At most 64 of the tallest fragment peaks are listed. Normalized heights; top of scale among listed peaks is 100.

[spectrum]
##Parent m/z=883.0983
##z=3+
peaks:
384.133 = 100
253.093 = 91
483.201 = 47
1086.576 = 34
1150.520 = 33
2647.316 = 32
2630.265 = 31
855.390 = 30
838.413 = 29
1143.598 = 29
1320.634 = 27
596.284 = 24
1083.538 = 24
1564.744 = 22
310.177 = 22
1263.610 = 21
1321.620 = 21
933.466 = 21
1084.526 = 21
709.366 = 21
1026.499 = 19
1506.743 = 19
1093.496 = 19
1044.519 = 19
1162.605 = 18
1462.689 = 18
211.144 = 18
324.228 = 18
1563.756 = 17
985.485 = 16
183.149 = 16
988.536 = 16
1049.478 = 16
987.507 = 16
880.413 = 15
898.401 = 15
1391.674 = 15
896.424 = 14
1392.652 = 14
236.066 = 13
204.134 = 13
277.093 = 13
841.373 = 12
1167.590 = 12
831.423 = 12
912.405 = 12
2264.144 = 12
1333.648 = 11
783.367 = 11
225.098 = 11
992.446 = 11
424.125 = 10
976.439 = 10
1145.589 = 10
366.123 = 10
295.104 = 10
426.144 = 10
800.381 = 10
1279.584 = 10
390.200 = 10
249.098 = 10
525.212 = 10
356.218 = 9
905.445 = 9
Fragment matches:
- a_2, 225.098
- b_2, 253.093
- y_2, 310.177
- internal LLE, 356.218
- b_3-H2O, 366.123
- b_3, 384.133
- internal LEF, 390.200
- b_4, 483.201
- b_5, 596.284
- b_6, 709.366
- b_7, 838.413
- y_6, 855.390
- y_16-H2O++, 896.424
- y_16++, 905.445
- y_7, 912.405
- b_8, 985.485
- y_18++, 1026.499
- y_8, 1049.478
- y_9, 1150.520
- b_10-H2O, 1167.590
- y_10, 1263.610
- y_11, 1320.634
- y_12, 1391.674
- y_13, 1462.689
- y_14, 1563.756
- y_20, 2264.144
Peptide: DHMVLLEFVTAAGITHGMD[Carbamidomethyl]ELYK (0.25); alternatively DHMVLLEFVTAAGITHGMDE[Carbamidomethyl]LYK (0.20); alternatively DHMVLLEFVTAAGITHGM[Carbamidomethyl]DELYK (0.15); alternatively DHMVLLEFVTAAGITH[Carbamidomethyl]GMDELYK (0.10)
Too few site-determining ions to place the modification firmly.

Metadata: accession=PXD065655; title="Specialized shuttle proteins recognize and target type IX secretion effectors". Organism: Flavobacterium johnsoniae. The sample: strain: CJ1827 (streptomycin-resistant derivative of ATCC 17061); material: cell lysate; medium: Casitone Yeast Extract (CYE); extract: anti-GFP co-immunoprecipitation after DSSO cross-linking. Cleaved with trypsin. Analysis was carried out on Q Exactive Plus. Fragment m/z values are singly charged equivalents where a charge could be assigned, and as recorded otherwise.